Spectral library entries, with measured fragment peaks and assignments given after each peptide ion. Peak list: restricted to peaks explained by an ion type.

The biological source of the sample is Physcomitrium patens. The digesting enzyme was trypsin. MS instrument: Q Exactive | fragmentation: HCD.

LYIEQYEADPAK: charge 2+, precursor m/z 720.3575
-----
pk 1163.548 346 (y10),
pk 1050.471 348 (y9),
pk 921.432 152 (y8),
pk 904.407 121 (y8-NH3),
pk 793.374 282 (y7),
pk 501.261 155 (y5),
pk 430.224 116 (y4),
pk 315.202 761 (y3),
pk 277.155 741 (b2),
pk 249.159 1000 (a2),
pk 243.134 123 (int IE),
pk 218.150 72 (y2),
pk 147.113 122 (y1),
pk 136.076 750 (imm(Y)),
pk 129.102 102 (y1-H2O),
pk 101.071 100 (imm(Q))
-----
Confidence: 0.99

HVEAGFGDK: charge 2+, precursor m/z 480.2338
-----
pk 822.393 170 (y8),
pk 723.332 241 (y7),
pk 523.252 154 (y5),
pk 319.161 114 (y3),
pk 262.136 86 (y2),
pk 237.134 582 (b2),
pk 209.139 699 (a2),
pk 147.113 260 (y1),
pk 130.087 248 (y1-NH3),
pk 129.102 336 (y1-H2O),
pk 120.081 128 (imm(F)),
pk 110.072 1000 (imm(H))
-----
Confidence: 0.99

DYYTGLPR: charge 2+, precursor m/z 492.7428
-----
pk 706.387 370 (y6),
pk 543.324 519 (y5),
pk 442.274 259 (y4),
pk 279.097 153 (b2),
pk 272.171 162 (y2),
pk 255.145 199 (y2-NH3),
pk 251.102 720 (a2),
pk 175.119 292 (y1),
pk 136.076 1000 (imm(Y))
-----
Confidence: 0.99

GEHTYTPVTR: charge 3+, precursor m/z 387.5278
-----
pk 472.287 1000 (y4),
pk 425.178 138 (b4),
pk 407.165 94 (b4-H2O),
pk 375.236 505 (y3),
pk 324.129 104 (b3),
pk 276.166 543 (y2),
pk 259.140 100 (y2-NH3),
pk 236.649 393 (y4^2+),
pk 187.072 110 (b2),
pk 175.119 625 (y1),
pk 159.077 97 (a2),
pk 136.076 600 (imm(Y)),
pk 110.072 351 (imm(H)),
pk 102.056 109 (imm(E))
-----
Confidence: 0.99

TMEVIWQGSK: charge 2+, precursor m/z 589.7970
-----
pk 946.504 452 (y8),
pk 817.457 253 (y7),
pk 718.382 183 (y6),
pk 605.303 312 (y5),
pk 419.226 100 (y4),
pk 362.138 266 (b3),
pk 291.166 190 (y3),
pk 233.095 322 (b2),
pk 229.117 87 (int EV),
pk 213.158 94 (int VI),
pk 205.101 1000 (a2),
pk 201.123 107 (int EV-CO),
pk 159.091 155 (imm(W)),
pk 130.086 107 (y1-NH3)
-----
Confidence: 0.99

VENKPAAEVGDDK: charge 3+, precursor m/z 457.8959
-----
pk 901.426 482 (y9),
pk 710.373 159 (b7),
pk 627.809 186 (y12-H2O^2+),
pk 434.188 438 (y4),
pk 377.167 154 (y3),
pk 262.140 356 (y2),
pk 229.117 171 (b2),
pk 201.124 410 (a2),
pk 147.113 198 (y1),
pk 130.086 238 (y1-NH3),
pk 129.102 1000 (y1-H2O),
pk 102.055 192 (imm(E))
-----
Confidence: 0.99